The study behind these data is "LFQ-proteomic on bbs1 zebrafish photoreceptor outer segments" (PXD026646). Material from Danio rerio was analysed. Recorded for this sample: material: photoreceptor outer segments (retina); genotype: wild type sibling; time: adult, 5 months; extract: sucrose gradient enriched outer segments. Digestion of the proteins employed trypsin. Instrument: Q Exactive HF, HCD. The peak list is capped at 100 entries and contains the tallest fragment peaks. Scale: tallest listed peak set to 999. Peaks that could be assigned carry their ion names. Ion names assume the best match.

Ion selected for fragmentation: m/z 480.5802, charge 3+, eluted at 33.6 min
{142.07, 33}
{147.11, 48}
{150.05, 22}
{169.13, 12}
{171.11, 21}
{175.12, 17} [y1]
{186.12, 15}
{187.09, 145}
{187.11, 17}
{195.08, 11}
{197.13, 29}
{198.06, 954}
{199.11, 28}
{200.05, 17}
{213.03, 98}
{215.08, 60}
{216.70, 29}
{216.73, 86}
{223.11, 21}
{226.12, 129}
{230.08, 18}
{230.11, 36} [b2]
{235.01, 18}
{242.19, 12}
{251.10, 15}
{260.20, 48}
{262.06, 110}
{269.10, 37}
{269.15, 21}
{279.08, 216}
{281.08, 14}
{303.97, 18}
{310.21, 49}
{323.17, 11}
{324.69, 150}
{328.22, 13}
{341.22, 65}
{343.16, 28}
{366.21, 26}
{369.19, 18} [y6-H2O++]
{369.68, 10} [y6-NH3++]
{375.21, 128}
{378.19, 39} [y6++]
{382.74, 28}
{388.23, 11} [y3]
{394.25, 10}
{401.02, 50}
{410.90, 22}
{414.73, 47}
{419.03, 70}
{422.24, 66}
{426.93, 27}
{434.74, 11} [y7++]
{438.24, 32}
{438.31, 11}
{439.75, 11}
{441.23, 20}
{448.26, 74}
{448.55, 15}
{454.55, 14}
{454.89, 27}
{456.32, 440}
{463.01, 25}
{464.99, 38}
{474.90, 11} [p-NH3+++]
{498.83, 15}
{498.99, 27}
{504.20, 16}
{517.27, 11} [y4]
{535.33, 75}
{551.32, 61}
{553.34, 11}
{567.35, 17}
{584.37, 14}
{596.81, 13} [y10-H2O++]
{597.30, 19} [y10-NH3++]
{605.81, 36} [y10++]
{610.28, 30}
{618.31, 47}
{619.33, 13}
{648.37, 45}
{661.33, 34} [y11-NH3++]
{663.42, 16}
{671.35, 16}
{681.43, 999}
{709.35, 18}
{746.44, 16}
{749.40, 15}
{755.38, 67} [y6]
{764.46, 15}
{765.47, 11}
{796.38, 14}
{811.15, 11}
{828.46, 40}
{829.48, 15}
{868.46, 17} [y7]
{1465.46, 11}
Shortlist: {"TQNDLLHTENVR": "90%"}
Modified residues: none
Elemental formula: C59H98N20O22
Calculated mass: 1438.7165 Da
Precursor mass error: +1.6 ppm
Intensity explained: 6%
Backbone bonds with an ion: 6 of 11
Taxon: Danio rerio
Observed mass: 1438.719 Da
Order not shown by the fragments: T1-Q2, N3-L5, H7-T8, N10-V11